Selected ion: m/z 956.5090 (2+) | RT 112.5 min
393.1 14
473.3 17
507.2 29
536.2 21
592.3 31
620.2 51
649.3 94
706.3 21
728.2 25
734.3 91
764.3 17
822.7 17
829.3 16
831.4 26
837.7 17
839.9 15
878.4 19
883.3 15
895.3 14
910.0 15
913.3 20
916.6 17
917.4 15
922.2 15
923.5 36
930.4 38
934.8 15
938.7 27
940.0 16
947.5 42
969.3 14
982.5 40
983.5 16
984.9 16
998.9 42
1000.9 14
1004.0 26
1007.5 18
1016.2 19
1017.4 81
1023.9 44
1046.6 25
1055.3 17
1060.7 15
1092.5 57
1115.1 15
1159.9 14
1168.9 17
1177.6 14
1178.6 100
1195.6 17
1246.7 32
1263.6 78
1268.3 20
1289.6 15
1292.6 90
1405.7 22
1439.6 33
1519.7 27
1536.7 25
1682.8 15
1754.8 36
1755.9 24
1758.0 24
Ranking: {"[TMT6plex]-YNINPVSMDIC[Carbamidomethyl]K[TMT6plex]": "near certain"}
Mods: a TMT 6/10/11-plex tag on the N-terminus, carbamidomethylation on C11 and a TMT 6/10/11-plex tag on K12
Molecular formula: C78[13C]8H140N18[15N]2O24S2
Calculated mass: 1911.0000 Da
Matched intensity: 53%
Cleavages seen: 11 of 11
Observed mass: 1911.003 Da
Stretches of unproven order: none
Annotated peaks:
ion	m/z
y2 +C[Carbamidomethyl]K[TMT6plex]	536.2
y3 +I	649.3
y4 +D	764.3
y5 +M	895.3
y6 +S	982.5
y8 +PV	1178.6
y9 +N	1292.6
y10 +I	1405.7
y11 +N	1519.7
b1 +[TMT6plex]-Y	393.1
b2 +N	507.2
b3 +I	620.2
b4 +N	734.3
b5 +P	831.4
b6 +V	930.4
b7 +S	1017.4
b9 +MD	1263.6
b11 +IC[Carbamidomethyl]	1536.7
y5-NH3	878.4
a3	592.3
a4	706.3
precursor-H2O++	947.5
y6 13C	983.5

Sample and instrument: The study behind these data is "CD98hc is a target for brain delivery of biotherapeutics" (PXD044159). The sample was sourced from Homo sapiens. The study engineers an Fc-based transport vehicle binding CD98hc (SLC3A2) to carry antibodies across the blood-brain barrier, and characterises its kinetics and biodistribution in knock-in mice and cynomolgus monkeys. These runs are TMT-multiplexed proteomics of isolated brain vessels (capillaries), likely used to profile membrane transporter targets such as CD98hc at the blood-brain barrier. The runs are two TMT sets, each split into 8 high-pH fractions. Cleaved with trypsin. Spectra from Orbitrap Fusion, fragmentation method CID. Low-resolution MS/MS; allow 0.5 m/z on fragment masses.